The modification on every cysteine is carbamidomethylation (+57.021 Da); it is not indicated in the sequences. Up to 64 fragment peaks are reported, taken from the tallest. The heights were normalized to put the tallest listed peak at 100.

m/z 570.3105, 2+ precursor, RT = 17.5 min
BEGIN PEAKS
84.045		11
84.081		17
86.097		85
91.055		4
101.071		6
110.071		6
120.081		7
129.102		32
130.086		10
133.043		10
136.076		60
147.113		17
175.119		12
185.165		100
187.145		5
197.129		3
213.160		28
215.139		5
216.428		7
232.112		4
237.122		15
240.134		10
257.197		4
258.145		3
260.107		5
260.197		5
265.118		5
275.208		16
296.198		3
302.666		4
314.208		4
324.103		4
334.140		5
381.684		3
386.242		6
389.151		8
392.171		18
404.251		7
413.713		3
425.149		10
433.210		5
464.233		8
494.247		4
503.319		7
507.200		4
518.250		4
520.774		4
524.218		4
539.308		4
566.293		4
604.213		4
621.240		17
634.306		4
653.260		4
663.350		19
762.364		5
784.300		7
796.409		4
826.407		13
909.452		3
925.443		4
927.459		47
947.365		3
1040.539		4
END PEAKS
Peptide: VITYCVEKK
Certainty: 99%
Modified residues: only the fixed ones; Intensity explained: 80%; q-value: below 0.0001; Protein match: Hsp90 co chaperone tebp (EmuJ_001059400, A0A068YKV0); Location: 80-88; Species: Echinococcus multilocularis; Neutral mass: 1138.606 Da
Peak labels:
- 147.113: y1
- 275.208: y2
- 404.251: y3
- 503.319: y4
- 663.350: y5
- 826.407: y6
- 413.713: y6^2+
- 927.459: y7
- 464.233: y7^2+
- 1040.539: y8
- 520.774: y8^2+
- 213.160: b2
- 314.208: b3
- 129.102: y1-18
- 130.086: y1-17
- 257.197: y2-18
- 386.242: y3-18
- 909.452: y7-18
- 296.198: b3-18
- 185.165: a2
- 187.145: int IT-28
- 197.129: int IT-18
- 215.139: int IT
- 232.112: int CV-28
- 237.122: int TY-28
- 240.134: int EK-18
- 258.145: int EK
- 260.107: int CV
- 265.118: int TY
- 324.103: int YC
- 389.151: int CVE
- 425.149: int TYC
- 524.218: int TYCV
- 84.045: immonium E-18
- 84.081: immonium K-17
- 86.097: immonium L/I
- 133.043: immonium C(cam)
- 136.076: immonium Y

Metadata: The sample was obtained from Echinococcus multilocularis. Protease: trypsin. Fragment ions were generated by HCD.